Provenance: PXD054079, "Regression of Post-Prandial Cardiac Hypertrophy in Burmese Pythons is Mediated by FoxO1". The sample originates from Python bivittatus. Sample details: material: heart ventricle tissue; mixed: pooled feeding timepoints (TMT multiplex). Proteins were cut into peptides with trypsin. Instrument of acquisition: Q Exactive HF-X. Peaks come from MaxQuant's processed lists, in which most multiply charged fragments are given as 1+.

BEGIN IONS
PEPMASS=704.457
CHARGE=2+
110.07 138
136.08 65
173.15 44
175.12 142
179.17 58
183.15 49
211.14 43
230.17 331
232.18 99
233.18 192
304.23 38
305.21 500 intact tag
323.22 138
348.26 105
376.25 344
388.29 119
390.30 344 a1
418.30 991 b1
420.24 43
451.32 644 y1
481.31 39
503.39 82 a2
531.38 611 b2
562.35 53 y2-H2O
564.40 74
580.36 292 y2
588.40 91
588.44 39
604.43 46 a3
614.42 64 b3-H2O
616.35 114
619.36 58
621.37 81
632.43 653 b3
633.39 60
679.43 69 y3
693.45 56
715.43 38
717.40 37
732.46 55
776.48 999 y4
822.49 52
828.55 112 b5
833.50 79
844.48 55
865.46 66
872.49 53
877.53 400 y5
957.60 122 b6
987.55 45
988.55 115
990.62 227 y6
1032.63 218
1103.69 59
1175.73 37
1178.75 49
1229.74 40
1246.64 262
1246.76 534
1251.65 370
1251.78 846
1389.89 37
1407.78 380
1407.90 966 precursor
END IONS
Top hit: (+304.21)-LITPVEK(+304.21) (confidence 0.50); else (+304.21)-ILTPVEK(+304.21) (confidence 0.50)
The I/L forms fit the peaks equally well.
Measured neutral mass: 1406.899 Da